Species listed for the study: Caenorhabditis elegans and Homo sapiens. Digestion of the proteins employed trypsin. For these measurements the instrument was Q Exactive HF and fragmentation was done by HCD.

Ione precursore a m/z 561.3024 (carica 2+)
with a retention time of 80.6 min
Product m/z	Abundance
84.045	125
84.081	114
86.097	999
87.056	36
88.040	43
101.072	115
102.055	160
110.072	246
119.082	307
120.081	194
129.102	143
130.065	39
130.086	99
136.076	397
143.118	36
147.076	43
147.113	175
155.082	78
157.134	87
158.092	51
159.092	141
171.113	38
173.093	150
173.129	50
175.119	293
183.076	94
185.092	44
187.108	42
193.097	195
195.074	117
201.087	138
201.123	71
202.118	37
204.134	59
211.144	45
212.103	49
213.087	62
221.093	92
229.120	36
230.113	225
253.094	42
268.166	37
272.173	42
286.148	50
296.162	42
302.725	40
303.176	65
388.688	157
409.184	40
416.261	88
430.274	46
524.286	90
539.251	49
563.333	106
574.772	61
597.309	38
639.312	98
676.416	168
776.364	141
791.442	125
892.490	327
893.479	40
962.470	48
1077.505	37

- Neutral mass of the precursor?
  M = (m/z − 1.00728) × 2 = 1120.590 Da.

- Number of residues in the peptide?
  9 amino acid residues.

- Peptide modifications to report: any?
  No reportable modification.

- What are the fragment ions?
  175.12 -> y1; 303.18 -> y2; 416.26 -> y3; 563.33 -> y4; 676.42 -> y5; 791.44 -> y6; 892.49 -> y7; 230.11 -> b2; 158.09 -> y1-NH3; 286.15 -> y2-NH3; 212.10 -> b2-H2O; 213.09 -> b2-NH3; 202.12 -> a2; 84.05 -> imm Q-NH3; 86.10 -> imm L/I; 88.04 -> imm D; 101.07 -> imm Q; 120.08 -> imm F

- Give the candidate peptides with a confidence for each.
  TQTDLFLQR
Estimated probability: 0.99

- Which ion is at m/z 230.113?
  The peak at m/z 230.113 is the ion b2, which here means the first 2 residues (TQ), charge 1+.